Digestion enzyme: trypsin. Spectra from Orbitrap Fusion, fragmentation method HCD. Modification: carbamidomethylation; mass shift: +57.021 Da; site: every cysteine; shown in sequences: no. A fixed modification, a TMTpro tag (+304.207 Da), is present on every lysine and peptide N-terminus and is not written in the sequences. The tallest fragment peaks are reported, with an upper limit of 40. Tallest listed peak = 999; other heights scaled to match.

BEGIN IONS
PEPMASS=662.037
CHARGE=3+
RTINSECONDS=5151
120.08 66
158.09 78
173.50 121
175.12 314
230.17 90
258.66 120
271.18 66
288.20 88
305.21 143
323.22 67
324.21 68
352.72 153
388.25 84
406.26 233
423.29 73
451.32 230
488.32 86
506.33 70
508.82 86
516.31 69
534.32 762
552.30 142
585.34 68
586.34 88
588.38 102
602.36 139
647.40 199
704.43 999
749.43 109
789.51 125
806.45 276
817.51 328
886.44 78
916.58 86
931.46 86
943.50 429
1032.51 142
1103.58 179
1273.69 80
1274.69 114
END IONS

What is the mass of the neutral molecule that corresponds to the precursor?
From (m/z − 1.00728) × 3 we get 1983.089 Da.

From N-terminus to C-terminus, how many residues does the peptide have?
Residues: 15.

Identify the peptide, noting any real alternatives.
* TQLGLVM[Oxidation]DGFNSLLR	very likely

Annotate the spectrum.
- b4, 704.43
- b2, 534.32
- b5, 817.51
- y1, 175.12
- y7, 806.45
- b1, 406.26
- b3, 647.40
- y10-CH4SO, 1103.58
- cleaved tag, 305.21
- y5, 602.36
- a5, 789.51
- y12-CH4SO iso1, 1274.69
- y6, 749.43
- y2, 288.20
- y4, 488.32
- b6, 916.58
- y12-CH4SO, 1273.69
- y1-NH3, 158.09
- a2, 506.33
- b2-H2O, 516.31
- y5-NH3, 585.34
- immonium F, 120.08
- y2-NH3, 271.18

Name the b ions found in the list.
b1, b2, b3, b4, b5 and b6.